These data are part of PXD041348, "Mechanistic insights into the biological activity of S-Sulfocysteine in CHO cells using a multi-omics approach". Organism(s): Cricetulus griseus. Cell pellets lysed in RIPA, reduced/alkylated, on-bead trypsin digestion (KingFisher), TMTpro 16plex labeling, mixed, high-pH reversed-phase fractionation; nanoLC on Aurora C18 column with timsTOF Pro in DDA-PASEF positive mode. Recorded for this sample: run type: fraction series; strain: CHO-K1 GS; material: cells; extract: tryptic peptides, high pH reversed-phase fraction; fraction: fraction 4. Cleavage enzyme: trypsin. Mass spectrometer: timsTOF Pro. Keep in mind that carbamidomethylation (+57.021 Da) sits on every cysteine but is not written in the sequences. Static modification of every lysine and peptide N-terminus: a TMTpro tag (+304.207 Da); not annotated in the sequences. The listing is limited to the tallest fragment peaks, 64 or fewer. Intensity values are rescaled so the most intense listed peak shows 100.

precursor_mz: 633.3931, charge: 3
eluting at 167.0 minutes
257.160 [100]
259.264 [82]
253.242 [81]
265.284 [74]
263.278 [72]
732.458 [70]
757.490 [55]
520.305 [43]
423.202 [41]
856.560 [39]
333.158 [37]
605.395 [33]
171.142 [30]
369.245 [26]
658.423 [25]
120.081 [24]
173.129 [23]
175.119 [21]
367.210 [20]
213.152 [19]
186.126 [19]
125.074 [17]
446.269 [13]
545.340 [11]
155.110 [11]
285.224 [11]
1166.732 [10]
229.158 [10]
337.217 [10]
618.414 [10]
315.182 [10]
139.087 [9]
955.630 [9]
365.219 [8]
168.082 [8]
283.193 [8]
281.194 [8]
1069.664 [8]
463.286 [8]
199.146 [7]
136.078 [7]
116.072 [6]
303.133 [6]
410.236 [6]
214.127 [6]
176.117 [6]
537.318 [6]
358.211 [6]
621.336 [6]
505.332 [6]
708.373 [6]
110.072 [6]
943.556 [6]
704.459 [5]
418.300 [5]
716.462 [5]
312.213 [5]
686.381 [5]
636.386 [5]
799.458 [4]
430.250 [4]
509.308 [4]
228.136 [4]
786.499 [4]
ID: ASGLVPNVVVLVATVR
Confidence in the match: 99%
Modifications: only the fixed ones
Formula: C80[13C]7H153N21[15N]2O23
Precursor error: -5.8 ppm
Matched intensity: 35%
Cleavages seen: 11 of 15
Source protein: Monofunctional C1-tetrahydrofolate synthase, mitochondrial (Mthfd1l, G3GU10)
Residues the ladder does not order: A1-S2, L4-V5, A13-V15
Interpreted peaks: y2-17 (257.160) | b5 (732.458) | y7 (757.490) | b3 (520.305) | y8 (856.560) | y6 (658.423) | y1 (175.119) | y4 (446.269) | y5 (545.340) | y11 (1166.732) | y9 (955.630) | y10 (1069.664) | b2 (463.286) | y3-17 (358.211) | b7 (943.556) | a5 (704.459) | internal PNVVV (509.308)